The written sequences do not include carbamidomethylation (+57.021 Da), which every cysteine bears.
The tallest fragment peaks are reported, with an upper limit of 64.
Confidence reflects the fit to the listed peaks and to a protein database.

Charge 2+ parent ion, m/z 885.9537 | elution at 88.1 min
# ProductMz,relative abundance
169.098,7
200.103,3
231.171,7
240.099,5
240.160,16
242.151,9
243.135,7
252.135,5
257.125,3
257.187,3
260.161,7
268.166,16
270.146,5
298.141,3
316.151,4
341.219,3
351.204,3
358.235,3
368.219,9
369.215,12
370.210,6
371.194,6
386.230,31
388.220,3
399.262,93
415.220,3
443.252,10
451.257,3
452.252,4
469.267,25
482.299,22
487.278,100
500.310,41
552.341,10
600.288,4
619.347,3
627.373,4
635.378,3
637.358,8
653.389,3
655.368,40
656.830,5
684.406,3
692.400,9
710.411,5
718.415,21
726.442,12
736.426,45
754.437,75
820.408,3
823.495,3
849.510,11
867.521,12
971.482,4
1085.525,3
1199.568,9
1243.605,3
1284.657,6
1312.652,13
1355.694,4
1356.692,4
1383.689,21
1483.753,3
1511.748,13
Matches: {"DSLVIRDGDNNLAQQL": 0.90}
Modifications: none | Formula: C73H123N23O28 | Theoretical neutral mass: 1769.8908 Da | Bonds covered: 11 of 15 | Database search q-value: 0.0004 | Measured neutral mass: 1769.893 Da | Stretches of unproven order: D1-L3, D7-D9
Ions assigned:
- 242.151: y2-H2O
- 243.135: y2-NH3
- 260.161: y2
- 298.141: b3-H2O
- 316.151: b3
- 370.210: y3-H2O
- 371.194: y3-NH3
- 388.220: y3
- 415.220: b4
- 600.288: b11^2+
- 656.830: b12^2+
- 684.406: b6
- 820.408: b15^2+
- 971.482: b9
- 1085.525: b10
- 1199.568: b11
- 1243.605: y11
- 1284.657: a12
- 1312.652: b12
- 1355.694: a13
- 1356.692: y12
- 1383.689: b13
- 1483.753: a14
- 1511.748: b14

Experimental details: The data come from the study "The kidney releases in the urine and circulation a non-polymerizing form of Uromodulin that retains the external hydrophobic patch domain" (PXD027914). Origin (species): Homo sapiens. Conditions of this sample: method: Orbitrap Fusion Lumos, chymotrypsin digest, EThcD. Cleaved with chymotrypsin. Fragmented using HCD.